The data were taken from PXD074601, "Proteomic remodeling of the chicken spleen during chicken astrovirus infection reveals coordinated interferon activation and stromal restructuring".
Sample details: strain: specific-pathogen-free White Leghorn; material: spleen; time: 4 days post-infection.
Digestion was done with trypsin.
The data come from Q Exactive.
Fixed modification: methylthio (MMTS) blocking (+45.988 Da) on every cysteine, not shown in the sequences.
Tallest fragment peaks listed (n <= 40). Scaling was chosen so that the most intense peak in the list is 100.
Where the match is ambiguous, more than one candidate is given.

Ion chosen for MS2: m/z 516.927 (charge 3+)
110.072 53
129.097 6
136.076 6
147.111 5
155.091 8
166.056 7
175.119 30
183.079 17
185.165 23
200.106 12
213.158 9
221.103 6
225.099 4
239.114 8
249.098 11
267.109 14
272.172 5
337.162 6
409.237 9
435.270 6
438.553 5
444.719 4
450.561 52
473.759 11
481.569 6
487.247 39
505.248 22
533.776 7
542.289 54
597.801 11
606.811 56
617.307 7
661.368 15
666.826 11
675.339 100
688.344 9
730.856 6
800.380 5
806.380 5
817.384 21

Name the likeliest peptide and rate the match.
AQHEHERPEFIR
Match confidence: 0.99

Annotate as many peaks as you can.
m/z 110.072: imm H
m/z 175.119: y1
m/z 183.079: b2-NH3
m/z 200.106: b2
m/z 239.114: internal-HE-CO
m/z 249.098: internal-HE-H2O
m/z 267.109: internal-HE
m/z 337.162: b3
m/z 409.237: y6++
m/z 435.270: y3
m/z 450.561: y10+++
m/z 473.759: y7++
m/z 533.776: y8-NH3++
m/z 542.289: y8++
m/z 597.801: y9-H2O++
m/z 606.811: y9++
m/z 661.368: y5
m/z 666.826: y10-NH3++
m/z 675.339: y10++
m/z 730.856: y11-NH3++